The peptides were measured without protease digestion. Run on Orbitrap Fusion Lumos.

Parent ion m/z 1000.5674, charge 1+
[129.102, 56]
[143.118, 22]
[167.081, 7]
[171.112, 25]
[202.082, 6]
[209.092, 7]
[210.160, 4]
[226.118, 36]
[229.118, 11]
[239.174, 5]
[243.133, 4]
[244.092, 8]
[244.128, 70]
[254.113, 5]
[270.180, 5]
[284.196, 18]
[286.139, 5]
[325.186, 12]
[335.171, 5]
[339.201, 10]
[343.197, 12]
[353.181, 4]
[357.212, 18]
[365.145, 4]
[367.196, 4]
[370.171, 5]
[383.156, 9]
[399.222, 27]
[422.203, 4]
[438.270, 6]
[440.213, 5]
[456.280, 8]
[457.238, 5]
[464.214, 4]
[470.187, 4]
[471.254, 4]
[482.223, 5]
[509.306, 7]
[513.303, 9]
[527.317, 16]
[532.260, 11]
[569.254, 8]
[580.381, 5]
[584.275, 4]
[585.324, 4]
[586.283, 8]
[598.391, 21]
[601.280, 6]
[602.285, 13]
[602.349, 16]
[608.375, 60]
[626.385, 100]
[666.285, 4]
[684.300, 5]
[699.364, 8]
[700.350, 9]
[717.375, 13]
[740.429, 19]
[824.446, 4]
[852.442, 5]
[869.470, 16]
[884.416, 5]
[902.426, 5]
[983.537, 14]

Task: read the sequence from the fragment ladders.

Given a precursor m/z of 1000.5674 and a charge of 1+, the neutral mass equals 999.560 Da.

b series, N-terminal residue first, counted from a proton (1.007):
b2 171.112: +170.105 = possibly A + V, or G + L/I
b3 284.196: +113.084 = L/I
b4 399.222: +115.026 = D
b5 527.317: +128.095 = K
b6 626.385: +99.068 = V
b7 740.429: +114.044 = N
b8 869.470: +129.041 = E
Final b -> MH+ less water: 113.09 = L/I

These singly charged ions give only part of the sequence: {170.105}LDKVNEL. L stands for leucine or isoleucine, which have the same mass.

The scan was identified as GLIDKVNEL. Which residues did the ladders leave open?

170.105 Da is GL, whose residues add up to 170.106.
Total: 999.560 Da calculated, 999.560 Da from the precursor.

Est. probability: 99%
Peaks accounted for: 143.118 a2, 171.112 b2, 229.118 int(ID), 243.133 y2-H2O, 244.092 int(NE), 244.128 int(DK), 284.196 b3, 343.197 int(DKV), 357.212 int(IDK), 399.222 b4, 456.280 int(IDKV), 457.238 int(DKVN), 471.254 int(KVNE), 509.306 b5-H2O, 527.317 b5, 585.324 y5-NH3, 598.391 a6, 602.349 y5, 608.375 b6-H2O, 626.385 b6, 699.364 y6-H2O, 700.350 y6-NH3, 717.375 y6, 740.429 b7, 852.442 b8-NH3, 869.470 b8, 983.537 prec-NH3